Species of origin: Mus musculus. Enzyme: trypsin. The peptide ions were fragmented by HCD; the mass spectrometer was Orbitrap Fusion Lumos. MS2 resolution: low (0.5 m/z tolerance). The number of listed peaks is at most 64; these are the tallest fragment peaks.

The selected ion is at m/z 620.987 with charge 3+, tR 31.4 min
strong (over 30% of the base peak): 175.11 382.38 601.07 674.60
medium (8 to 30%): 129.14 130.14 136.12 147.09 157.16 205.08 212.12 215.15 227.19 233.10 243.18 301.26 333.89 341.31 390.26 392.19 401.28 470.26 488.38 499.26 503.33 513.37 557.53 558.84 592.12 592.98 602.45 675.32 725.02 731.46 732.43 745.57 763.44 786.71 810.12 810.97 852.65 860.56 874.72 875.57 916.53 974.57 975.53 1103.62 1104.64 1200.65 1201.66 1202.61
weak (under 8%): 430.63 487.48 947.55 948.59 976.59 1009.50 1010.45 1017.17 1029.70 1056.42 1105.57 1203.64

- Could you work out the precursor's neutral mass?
  1859.939 Da, which is the difference m/z − 1.00728 multiplied by 3.

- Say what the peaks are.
  175.11 y1 +R | 390.26 y3 +SK | 503.33 y4 +I | 602.45 y5 +V | 731.46 y6 +E | 860.56 y7 +E | 430.63 y7 2+ | 974.57 y8 +N | 1103.62 y9 +E | 1200.65 y10 +P | 601.07 y10 2+ | 674.60 y11 2+ +F | 401.28 b4 | 157.16 y1-H2O

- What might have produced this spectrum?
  {"GSQQLFPENEEVISKR": "99%"}

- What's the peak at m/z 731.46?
  At m/z 731.46: y6, corresponding to the last 6 residues (EVISKR), charge 1+.

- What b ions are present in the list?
  b4.